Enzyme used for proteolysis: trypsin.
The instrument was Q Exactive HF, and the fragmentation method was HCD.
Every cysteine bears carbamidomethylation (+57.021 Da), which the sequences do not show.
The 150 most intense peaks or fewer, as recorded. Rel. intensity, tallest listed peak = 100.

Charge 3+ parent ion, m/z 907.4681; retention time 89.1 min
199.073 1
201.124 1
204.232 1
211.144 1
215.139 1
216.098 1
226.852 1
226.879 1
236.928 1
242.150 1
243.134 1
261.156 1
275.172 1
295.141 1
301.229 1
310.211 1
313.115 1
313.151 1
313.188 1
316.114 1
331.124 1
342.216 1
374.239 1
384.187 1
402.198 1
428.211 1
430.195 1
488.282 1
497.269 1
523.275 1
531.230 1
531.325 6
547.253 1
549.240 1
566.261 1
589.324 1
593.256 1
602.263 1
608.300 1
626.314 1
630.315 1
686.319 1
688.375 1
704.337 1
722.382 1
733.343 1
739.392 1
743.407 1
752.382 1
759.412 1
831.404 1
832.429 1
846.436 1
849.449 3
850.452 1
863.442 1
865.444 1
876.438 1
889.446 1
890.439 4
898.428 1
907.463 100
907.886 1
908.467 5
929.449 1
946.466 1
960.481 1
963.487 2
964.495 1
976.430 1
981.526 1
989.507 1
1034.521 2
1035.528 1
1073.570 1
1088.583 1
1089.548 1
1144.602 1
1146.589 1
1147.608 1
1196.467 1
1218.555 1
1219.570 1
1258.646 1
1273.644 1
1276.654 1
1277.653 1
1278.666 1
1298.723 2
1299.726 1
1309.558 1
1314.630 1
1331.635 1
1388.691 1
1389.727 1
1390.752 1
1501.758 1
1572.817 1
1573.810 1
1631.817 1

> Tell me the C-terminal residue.
That is lysine (K).

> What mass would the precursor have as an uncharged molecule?
Take the m/z, subtract 1.00728, multiply what remains by 3, and you get 2719.382 Da.

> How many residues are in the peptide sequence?
It has 24 residues.

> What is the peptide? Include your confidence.
NTDVYPNTALEILEIANPYTNLNK
Chance of being right: 0.90

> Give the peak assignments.
199.07 [b2-NH3], 216.10 [b2], 261.16 [y2], 295.14 [int PNT-H2O], 313.12 [b3-H2O], 313.15 [int PNT], 331.12 [b3], 374.24 [y3], 384.19 [int PNTA], 402.20 [a4], 428.21 [int EIAN], 430.20 [b4], 488.28 [y4], 497.27 [int PNTAL], 589.32 [y5], 593.26 [b5], 626.31 [int PNTALE], 630.32 [y11-NH3++], 743.41 [y13-NH3++], 752.38 [y6], 832.43 [y7-NH3], 849.45 [y7], 850.45 [y7 M+1], 907.46 [prec+++], 946.47 [y8-NH3], 963.49 [y8], 964.50 [y8 M+1], 976.43 [b9], 1034.52 [y9], 1035.53 [y9 M+1], 1147.61 [y10], 1218.56 [b11], 1258.65 [y11-H2O], 1276.65 [y11], 1277.65 [y11 M+1], 1278.67 [y11 M+2], 1314.63 [b12-NH3], 1331.64 [b12], 1389.73 [y12]